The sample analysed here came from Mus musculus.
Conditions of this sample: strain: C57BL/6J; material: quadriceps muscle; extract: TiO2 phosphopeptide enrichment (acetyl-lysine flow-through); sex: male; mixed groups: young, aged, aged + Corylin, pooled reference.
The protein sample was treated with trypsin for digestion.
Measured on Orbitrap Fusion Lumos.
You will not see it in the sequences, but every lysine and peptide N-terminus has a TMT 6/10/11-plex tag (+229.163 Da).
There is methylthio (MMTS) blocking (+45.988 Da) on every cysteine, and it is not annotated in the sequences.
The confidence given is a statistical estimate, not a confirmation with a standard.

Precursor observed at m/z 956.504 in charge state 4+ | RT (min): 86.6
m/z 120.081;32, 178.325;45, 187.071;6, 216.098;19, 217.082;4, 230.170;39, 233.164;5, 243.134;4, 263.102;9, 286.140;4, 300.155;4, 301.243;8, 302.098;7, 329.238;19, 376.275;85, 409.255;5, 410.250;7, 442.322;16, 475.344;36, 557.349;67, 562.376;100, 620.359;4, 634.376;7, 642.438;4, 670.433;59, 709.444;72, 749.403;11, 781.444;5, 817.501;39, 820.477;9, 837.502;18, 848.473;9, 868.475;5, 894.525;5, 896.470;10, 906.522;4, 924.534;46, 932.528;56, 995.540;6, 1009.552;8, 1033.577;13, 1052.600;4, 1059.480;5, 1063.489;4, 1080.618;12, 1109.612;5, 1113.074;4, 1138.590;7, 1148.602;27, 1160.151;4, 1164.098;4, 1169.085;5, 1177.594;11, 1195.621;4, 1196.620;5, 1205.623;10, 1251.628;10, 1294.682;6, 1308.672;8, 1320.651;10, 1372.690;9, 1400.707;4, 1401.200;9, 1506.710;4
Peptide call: VIDIFDTDGN[Deamidated]GEVDFKEFIEGVSQFSVK
Conf.: confident, 98%
Other contenders: n/a
Mods: deamidation on N10; Molecular formula: C166[13C]12H271N34[15N]3O55; Calculated mass: 3821.9860 Da; Bonds covered: 22 of 27; Protein's organism: Mus musculus
Fragment matches:
| m/z | ion |
|---|---|
| 562.376 | y3 |
| 376.275 | y1 |
| 709.444 | y4 |
| 557.349 | b3 |
| 670.433 | b4 |
| 932.528 | b6 |
| 924.534 | y6 |
| 817.501 | b5 |
| 230.170 | cleaved tag |
| 475.344 | y2 |
| 120.081 | Imm-F |
| 1148.602 | b8 |
| 216.098 | int. SQ |
| 329.238 | b1 |
| 837.502 | y5 |
| 442.322 | b2 |
| 1033.577 | b7 |
| 1080.618 | y8 |
| 749.403 | int. DFKE |
| 1177.594 | b17²⁺ |
| 1320.651 | b10 |
| 1205.623 | b9 |
| 820.477 | y5-NH3 |
| 1401.200 | b21²⁺ iso1 |
| 263.102 | int. FD |
| 301.243 | a1 |
| 410.250 | y5-H2O²⁺ |
| 302.098 | int. N[Deamidated]GE |
| 634.376 | int. FKE |
| 187.071 | int. GE |
| 1169.085 | b17-NH3²⁺ |
| 781.444 | int. FKEF |
| 1109.612 | y15²⁺ |
| 300.155 | int. IEG |
| 1506.710 | b12 |
| 217.082 | int. DT |
| 1113.074 | b16²⁺ |
| 906.522 | y6-H2O |
| 642.438 | a4 |
| 1400.707 | b21²⁺ |
| 620.359 | int. DFK |
| 243.134 | int. IE |
| 286.140 | int. GEV |